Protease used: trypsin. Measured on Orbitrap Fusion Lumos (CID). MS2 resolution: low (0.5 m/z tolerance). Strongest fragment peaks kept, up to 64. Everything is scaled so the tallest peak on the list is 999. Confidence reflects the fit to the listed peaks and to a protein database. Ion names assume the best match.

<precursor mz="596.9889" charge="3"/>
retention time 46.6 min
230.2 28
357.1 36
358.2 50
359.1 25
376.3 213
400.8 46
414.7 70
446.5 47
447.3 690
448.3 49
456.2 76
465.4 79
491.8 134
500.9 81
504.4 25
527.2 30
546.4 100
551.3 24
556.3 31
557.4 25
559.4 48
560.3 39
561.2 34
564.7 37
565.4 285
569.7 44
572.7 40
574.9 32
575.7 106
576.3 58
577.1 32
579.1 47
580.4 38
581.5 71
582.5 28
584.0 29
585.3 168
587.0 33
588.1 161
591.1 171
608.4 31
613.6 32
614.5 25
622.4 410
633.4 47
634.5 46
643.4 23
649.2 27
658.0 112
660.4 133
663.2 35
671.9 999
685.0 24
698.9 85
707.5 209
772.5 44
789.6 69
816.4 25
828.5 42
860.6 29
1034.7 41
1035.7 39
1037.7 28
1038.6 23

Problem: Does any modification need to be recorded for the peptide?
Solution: Reportable modification: yes; a TMT 6/10/11-plex tag on the N-terminus, carbamidomethylation on C1 and a TMT 6/10/11-plex tag on K12.

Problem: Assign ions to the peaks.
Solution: 376.3: y1, 447.3: y2, 448.3: y2 13C, 465.4: b6++, 491.8: b7-H2O++, 500.9: b7++, 527.2: b2, 546.4: y3, 565.4: b8++, 591.1: precursor-H2O+++, 622.4: b9++, 643.4: y4-NH3, 660.4: y4, 671.9: b10++, 707.5: b11++, 772.5: y5-NH3, 789.6: y5, 828.5: b5, 860.6: y6

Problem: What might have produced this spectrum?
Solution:
1. [+229.1629]-C[+57.0215]HMGITAENVAK[+229.1629] (0.99)

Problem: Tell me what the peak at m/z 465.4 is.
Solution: The identity of the m/z 465.4 peak is b6++: the first 6 residues (CHMGIT), charge 2+.